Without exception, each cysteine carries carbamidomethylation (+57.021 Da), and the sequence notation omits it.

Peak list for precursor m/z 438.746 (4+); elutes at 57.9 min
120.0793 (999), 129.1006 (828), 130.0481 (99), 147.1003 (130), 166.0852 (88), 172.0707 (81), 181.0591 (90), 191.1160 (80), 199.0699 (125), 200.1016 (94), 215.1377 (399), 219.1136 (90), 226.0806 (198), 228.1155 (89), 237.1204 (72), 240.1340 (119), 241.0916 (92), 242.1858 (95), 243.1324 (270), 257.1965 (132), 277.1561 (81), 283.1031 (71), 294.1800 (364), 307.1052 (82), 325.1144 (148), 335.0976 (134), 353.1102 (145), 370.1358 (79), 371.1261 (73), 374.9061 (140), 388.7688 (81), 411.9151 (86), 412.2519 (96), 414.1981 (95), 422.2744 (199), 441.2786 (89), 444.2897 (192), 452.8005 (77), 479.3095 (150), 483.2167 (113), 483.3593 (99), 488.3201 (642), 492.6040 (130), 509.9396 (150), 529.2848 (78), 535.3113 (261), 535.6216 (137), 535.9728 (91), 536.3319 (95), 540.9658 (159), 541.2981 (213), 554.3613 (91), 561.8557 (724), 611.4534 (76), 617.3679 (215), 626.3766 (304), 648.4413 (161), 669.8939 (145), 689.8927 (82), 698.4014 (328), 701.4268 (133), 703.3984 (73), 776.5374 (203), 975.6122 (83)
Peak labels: 166.0852 [y1], 294.1800 [y2], 422.2744 [y3], 648.4413 [y5], 776.5374 [y6], 388.7688 [y6++], 452.8005 [y7++], 488.3201 [y8++], 561.8557 [y9++], 374.9061 [y9+++], 626.3766 [y10++], 669.8939 [y11++], 698.4014 [y12++], 243.1324 [b2], 414.1981 [b4], 277.1561 [y2-NH3], 444.2897 [y7-NH3++], 617.3679 [y10-H2O++], 689.8927 [y12-NH3++], 483.2167 [b5-H2O], 215.1377 [a2], 172.0707 [internal NG], 191.1160 [internal FA-CO], 200.1016 [internal AQ], 219.1136 [internal FA], 242.1858 [internal KL], 257.1965 [internal KK], 441.2786 [internal AQKL], 120.0793 [imm. F]
Assignment: IENGSEFAQKLLKKF (99%)
Molecular formula: C81H130N20O23
Explained intensity: 58%
From protein: Extracellular glycoprotein lacritin (LACRT, Q9GZZ8)
Position in protein: 117-131
Residues whose order the peaks leave open: I1-E2

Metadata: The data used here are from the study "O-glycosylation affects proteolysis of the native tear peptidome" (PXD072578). Sample: Homo sapiens. Protease: none. Instrument: Orbitrap Eclipse (fragmentation by HCD).